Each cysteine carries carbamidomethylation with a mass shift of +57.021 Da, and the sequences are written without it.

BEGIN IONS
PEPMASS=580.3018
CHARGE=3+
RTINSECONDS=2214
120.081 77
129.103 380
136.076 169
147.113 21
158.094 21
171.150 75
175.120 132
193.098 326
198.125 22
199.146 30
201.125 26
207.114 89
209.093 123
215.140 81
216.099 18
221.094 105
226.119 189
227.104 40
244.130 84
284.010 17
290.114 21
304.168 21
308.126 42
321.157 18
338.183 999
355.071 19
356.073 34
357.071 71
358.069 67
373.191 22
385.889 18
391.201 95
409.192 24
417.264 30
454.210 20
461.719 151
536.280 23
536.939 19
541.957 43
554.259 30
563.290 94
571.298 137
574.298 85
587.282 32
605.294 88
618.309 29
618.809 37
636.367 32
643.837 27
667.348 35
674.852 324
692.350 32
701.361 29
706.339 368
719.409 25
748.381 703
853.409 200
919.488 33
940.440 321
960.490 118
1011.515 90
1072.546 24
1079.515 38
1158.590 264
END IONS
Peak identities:
  175.12 y1+
  338.18 y2+
  554.26 y4+
  667.35 y5+
  853.41 y7+
  1079.52 y9+
  618.31 y10++
  674.85 y11++
  748.38 y12++
  541.96 y13+++
  244.13 b2+
  391.20 b3+
  1072.55 b9+
  643.84 b11++
  701.36 b12++
  158.09 y1-NH3+
  321.16 y2-NH3+
  226.12 b2-H2O+
  227.10 b2-NH3+
  373.19 b3-H2O+
  692.35 b12-H2O++
  574.30 precursor-H2O+++
  215.14 internal IT
  417.26 internal FIR
  120.08 imm. F
  136.08 imm. Y
  618.81 y10++ isotope
Best hit: DKFIRPEGEITDYR
Confidence in the match: very strong, 99%
Not ruled out: none close
Elemental formula: C77H119N21O25; Mass error: +8.6 ppm; Explained intensity: 52%; Bonds covered: 11 of 13; Source protein: Interferon-stimulated gene 20 kDa protein (ISG20, Q96AZ6); Observed mass: 1737.884 Da; Order not shown by the fragments: P6-E7, G8-E9

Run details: This sample is of Homo sapiens origin. Fragmentation method: HCD.